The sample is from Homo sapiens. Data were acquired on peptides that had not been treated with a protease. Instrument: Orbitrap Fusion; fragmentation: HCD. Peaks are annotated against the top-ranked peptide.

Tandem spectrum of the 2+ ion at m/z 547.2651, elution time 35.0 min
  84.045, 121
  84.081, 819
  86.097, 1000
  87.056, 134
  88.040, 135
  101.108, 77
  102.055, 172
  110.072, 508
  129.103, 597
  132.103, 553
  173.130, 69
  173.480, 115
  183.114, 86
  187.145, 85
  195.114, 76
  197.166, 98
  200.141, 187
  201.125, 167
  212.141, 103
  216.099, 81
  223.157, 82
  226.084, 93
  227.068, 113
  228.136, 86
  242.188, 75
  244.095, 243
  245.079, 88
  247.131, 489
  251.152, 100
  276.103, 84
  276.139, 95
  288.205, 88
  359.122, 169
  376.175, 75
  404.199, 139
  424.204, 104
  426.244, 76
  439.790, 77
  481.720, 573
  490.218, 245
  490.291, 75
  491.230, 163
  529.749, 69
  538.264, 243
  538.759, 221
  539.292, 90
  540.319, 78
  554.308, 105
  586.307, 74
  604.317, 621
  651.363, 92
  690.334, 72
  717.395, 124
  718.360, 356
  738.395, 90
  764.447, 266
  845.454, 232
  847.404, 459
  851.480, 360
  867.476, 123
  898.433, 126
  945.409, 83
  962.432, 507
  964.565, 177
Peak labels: 132.103: y1+ +L; 247.131: y2+ +D; 376.175: y3+ +E; 490.218: y4+ +N; 690.334: y6+ +SI; 276.139: b2+ +KM(+15.99); 404.199: b3+ +Q; 491.230: b4+ +S; 604.317: b5+ +I; 718.360: b6+ +N; 847.404: b7+ +E; 424.204: b7++; 962.432: b8+ +D; 481.720: b8++; 212.141: b2-CH4SO+; 540.319: b5-CH4SO+; 586.307: b5-H2O+; 898.433: b8-CH4SO+; 945.409: b8-NH3+; 101.108: a1+; 538.264: prec-H2O++; 538.759: prec-NH3++; 173.130: internal SI-CO; 183.114: internal SI-H2O; 200.141: internal IN-CO; 201.125: internal SI; 216.099: internal QS; 226.084: internal NE-H2O; 227.068: internal ED-H2O; 228.136: internal IN; 244.095: internal NE; 245.079: internal ED; 276.103: internal M(+15.99)Q; 359.122: internal NED; 84.045: imm(E-H2O); 84.081: imm(K-NH3); 86.097: imm(L/I); 87.056: imm(N); 88.040: imm(D); 102.055: imm(E)
Best hit: KM(+15.99)QSINEDL
Assignment confidence: high, 99%
Close rivals: none close
PTMs: oxidation on M2
Molecular formula: C44H76N12O18S
Monoisotopic mass: 1092.5121 Da
Mass error: +3.2 ppm
Intensity explained: 71%
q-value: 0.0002
From protein: Activating signal cointegrator 1 complex subunit 3 (ASCC3, Q8N3C0)
Location: 62-70
Neutral mass: 1092.516 Da
Residues the ladder does not order: K1-M2